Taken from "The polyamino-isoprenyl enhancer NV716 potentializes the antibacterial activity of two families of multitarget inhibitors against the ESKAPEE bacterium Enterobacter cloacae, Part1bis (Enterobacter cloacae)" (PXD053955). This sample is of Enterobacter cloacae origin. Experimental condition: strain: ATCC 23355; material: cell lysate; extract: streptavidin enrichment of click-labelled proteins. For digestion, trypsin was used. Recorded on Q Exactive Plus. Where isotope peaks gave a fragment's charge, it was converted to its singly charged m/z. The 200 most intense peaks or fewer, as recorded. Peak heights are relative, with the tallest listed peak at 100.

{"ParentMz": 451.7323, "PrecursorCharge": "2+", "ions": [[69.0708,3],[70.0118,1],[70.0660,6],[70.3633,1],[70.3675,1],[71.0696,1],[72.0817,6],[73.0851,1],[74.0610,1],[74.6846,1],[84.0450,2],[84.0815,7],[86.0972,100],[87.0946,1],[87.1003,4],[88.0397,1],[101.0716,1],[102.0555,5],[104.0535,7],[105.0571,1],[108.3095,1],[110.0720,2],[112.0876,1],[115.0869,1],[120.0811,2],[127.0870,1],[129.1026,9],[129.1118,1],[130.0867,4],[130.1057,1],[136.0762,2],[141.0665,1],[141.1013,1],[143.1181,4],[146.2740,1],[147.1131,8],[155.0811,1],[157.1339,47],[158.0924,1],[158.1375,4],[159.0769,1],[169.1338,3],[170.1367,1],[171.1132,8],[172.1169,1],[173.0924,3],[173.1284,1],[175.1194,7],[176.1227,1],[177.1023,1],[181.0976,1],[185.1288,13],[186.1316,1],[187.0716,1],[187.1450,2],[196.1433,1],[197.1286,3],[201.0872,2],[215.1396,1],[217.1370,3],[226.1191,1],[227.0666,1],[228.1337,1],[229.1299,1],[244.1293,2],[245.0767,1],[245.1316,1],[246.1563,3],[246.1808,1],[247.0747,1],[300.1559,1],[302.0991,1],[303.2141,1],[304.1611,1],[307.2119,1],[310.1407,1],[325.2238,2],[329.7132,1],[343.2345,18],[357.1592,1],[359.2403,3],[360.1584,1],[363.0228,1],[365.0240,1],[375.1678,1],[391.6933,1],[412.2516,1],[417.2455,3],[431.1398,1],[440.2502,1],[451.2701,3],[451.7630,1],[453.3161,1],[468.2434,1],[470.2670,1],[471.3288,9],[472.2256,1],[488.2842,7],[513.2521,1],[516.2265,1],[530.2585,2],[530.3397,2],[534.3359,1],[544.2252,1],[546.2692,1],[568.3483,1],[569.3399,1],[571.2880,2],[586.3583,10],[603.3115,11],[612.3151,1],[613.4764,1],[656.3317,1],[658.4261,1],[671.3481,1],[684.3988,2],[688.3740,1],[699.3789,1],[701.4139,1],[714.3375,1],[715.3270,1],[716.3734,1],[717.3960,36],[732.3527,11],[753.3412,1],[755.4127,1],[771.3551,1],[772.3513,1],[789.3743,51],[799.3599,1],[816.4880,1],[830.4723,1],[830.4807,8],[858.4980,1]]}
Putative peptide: IGEDELAR, 0.99
Modifications: none | Precursor mass error: -0.5 ppm | Bond coverage: 7 of 7 | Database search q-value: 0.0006 | Organism: Enterobacter cloacae | Measured neutral mass: 901.450 Da | Order not shown by the fragments: none
Ion assignments: 175.1194 y1+; 246.1563 y2+; 359.2403 y3+; 488.2842 y4+; 603.3115 y5+; 732.3527 y6+; 789.3743 y7+; 171.1132 b2+; 300.1559 b3+; 544.2252 b5+; 158.0924 y1-NH3+; 229.1299 y2-NH3+; 714.3375 y6-H2O+; 715.3270 y6-NH3+; 772.3513 y7-NH3+; 143.1181 a2+; 157.1339 internal-LA-CO; 159.0769 internal-GE-CO; 185.1288 internal-LA; 187.0716 internal-GE; 227.0666 internal-ED-H2O; 245.0767 internal-ED; 302.0991 internal-GED; 431.1398 internal-GEDE; 84.0450 imm. E-H2O; 86.0972 imm. L/I; 88.0397 imm. D; 102.0555 imm. E; 112.0876 imm. R-NH3; 87.1003 imm. L/I isotope; 158.1375 internal-LA-CO isotope; 172.1169 b2+ isotope; 176.1227 y1+ isotope; 186.1316 internal-LA isotope